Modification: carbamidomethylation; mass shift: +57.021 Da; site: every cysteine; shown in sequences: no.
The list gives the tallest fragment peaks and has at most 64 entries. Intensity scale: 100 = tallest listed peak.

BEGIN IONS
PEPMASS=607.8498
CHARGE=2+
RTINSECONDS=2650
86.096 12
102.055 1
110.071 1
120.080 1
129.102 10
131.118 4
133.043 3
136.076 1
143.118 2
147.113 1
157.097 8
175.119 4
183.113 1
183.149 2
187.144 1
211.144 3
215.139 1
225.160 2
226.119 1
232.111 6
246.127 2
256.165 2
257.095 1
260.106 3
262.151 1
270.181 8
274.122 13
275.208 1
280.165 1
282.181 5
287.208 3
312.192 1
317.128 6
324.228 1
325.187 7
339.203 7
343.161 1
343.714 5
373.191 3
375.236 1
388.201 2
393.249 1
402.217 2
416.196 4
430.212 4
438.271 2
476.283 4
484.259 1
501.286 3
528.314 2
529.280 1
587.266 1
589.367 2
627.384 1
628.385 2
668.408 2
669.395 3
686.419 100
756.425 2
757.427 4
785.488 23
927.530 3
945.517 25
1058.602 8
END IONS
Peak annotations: 86.096 = immonium L/I, 129.102 = a2+, 133.043 = immonium C(cam), 157.097 = b2+, 175.119 = y1+, 183.149 = int PI-CO, 187.144 = int IT-CO, 211.144 = int PI, 215.139 = int IT, 232.111 = int CV-CO, 246.127 = int LC-CO, 260.106 = int CV, 262.151 = y2+, 270.181 = b3+, 274.122 = int LC, 312.192 = int PIT, 343.714 = y6++, 373.191 = int VLC, 375.236 = y3+, 393.249 = y7++, 402.217 = a4+, 430.212 = b4+, 476.283 = y4+, 501.286 = a5+, 529.280 = b5+, 589.367 = y5+, 668.408 = y6-H2O+, 669.395 = y6-NH3+, 686.419 = y6+, 785.488 = y7+, 945.517 = y8+, 1058.602 = y9+
Top candidate: GVLCVPITLSR
Chance of being right: 0.99
Other contenders: none close
Formula: C53H95N15O15S; Explained intensity: 78%; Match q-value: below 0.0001; Protein's organism: Prevotella intermedia; Residues whose order the peaks leave open: G1-V2

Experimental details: The sample under study is from Prevotella intermedia ATCC 25611 = DSM 20706. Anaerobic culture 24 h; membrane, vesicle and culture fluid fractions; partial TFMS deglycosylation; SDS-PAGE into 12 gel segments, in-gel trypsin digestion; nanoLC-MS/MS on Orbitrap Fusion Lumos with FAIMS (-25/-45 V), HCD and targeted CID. Recorded for this sample: strain: ATCC 25611; medium: brain-heart infusion and tryptic soy broth with hemin, vitamin K and cysteine; time: 24 h growth. The digestion used trypsin. The spectra were recorded on Orbitrap Fusion Lumos.